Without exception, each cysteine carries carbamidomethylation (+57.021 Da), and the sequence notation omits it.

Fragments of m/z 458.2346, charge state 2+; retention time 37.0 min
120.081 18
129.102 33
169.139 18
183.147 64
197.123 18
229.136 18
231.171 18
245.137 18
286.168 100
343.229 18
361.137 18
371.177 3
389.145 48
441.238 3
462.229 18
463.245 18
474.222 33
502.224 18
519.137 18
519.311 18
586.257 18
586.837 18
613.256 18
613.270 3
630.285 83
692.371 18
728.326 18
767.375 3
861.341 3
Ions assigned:
y3: 286.168
b5: 630.285
b3: 389.145
b4: 502.224
b5-17: 613.270
Candidate: LCDLQPIG
Probability: 0.90
Elemental formula: C39H66N10O13S
Calculated mass: 914.4532 Da
Bond coverage: 3 of 7
Observed mass: 914.455 Da

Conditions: Biological source: Vitis vinifera. The study optimises a vacuum-infiltration-centrifugation method to extract apoplastic fluid from grapevine leaves for simultaneous proteome and metabolome profiling. Two cultivars, Trincadeira and Regent, were sampled from clonal plants. Proteins were fractionated by 1D gel and digested in-gel. Experimental condition: material: leaf apoplastic fluid; extract: apoplastic proteins, methanol/ammonium acetate precipitated, in-gel trypsin digest. Digestion protease: trypsin. The mass spectrometer was TripleTOF 6600.